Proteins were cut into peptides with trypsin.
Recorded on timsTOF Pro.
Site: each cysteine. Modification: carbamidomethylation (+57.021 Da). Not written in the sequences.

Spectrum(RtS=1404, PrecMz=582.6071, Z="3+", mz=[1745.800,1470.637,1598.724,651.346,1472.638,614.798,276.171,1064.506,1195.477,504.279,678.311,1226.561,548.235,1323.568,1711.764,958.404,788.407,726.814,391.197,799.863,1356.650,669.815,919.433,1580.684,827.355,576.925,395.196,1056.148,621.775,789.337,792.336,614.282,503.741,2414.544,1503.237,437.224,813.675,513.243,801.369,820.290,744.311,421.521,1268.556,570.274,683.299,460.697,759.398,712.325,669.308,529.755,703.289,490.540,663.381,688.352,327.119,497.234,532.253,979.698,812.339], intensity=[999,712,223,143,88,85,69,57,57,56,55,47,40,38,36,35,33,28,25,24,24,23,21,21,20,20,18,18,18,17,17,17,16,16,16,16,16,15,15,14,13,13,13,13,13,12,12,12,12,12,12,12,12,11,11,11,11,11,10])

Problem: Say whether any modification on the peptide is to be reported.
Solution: Modifications to report: none.

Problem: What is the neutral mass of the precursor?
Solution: 1744.799 Da [(m/z − 1.00728) × 3].

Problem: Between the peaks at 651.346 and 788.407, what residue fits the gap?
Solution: The step is 137.061; histidine (H) has residue mass 137.059 and matches it.

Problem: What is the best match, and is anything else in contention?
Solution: FKDEYGSMHFLDTR
ID confidence: high
Alternatives: none found

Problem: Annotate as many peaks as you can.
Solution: 276.171 is b2, 391.197 is b3, 503.741 is y8++, 504.279 is y4, 513.243 is int HFLD, 532.253 is y9++, 548.235 is b9++, 576.925 is parent-NH3+++, 621.775 is b10++, 651.346 is y5, 669.308 is b11-H2O++, 678.311 is b11++, 683.299 is b5, 726.814 is b12-H2O++, 788.407 is y6, 799.863 is y13++, 827.355 is b7, 919.433 is y7, 958.404 is b8, 1226.561 is y10, 1470.637 is b12, 1598.724 is y13, 1745.800 is parent

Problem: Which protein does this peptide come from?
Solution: pyruvate carboxylase (L914_01321, W2P382), residues 1066 to 1079; number of other genes with the same peptide: 4.

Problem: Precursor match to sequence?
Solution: By calculation the m/z is 582.6032, which means an error of +6.6 ppm.